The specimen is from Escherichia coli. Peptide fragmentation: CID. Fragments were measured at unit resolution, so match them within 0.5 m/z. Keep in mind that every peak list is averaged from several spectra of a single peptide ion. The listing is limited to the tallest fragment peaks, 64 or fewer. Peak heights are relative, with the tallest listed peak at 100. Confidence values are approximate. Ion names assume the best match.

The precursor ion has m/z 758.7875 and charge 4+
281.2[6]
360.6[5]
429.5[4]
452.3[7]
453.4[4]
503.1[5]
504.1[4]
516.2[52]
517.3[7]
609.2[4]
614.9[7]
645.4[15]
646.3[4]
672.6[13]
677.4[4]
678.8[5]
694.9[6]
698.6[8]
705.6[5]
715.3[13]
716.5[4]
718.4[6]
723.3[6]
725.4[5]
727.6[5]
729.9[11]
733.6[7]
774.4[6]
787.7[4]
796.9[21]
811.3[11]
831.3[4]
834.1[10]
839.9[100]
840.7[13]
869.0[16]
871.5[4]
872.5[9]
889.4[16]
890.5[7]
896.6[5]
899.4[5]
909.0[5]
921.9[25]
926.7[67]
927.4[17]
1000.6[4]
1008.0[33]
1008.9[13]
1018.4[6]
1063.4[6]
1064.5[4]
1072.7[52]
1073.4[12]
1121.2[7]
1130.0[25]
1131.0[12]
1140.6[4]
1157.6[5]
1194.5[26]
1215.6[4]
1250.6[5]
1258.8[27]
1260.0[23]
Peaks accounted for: y4 516.2, y5 645.4, y6 774.4, y7 889.4, y8 1018.4, b9++ 614.9, b11++ 729.9, b12++ 811.3, b13++ 869.0, b14++ 926.7, b15++ 1008.0, b16++ 1072.7, b16+++ 715.3, b17++ 1130.0, b18++ 1194.5, b18+++ 796.9, b19++ 1258.8, b19+++ 839.9, b10++ or b15+++ 672.6, y4 isotope 517.3, y5 isotope 646.3, y7 isotope 890.5
Suggested sequence: RRYEDDDDYDDYDDYEDEEPM[+15.9949]PR (almost certain, 99%)
Elemental formula: C125H170N32O55S
Monoisotopic mass: 3031.1210 Da
Cleavages seen: 10 of 22
Organism: Escherichia coli
Stretches of unproven order: R1-Y9, P20-R23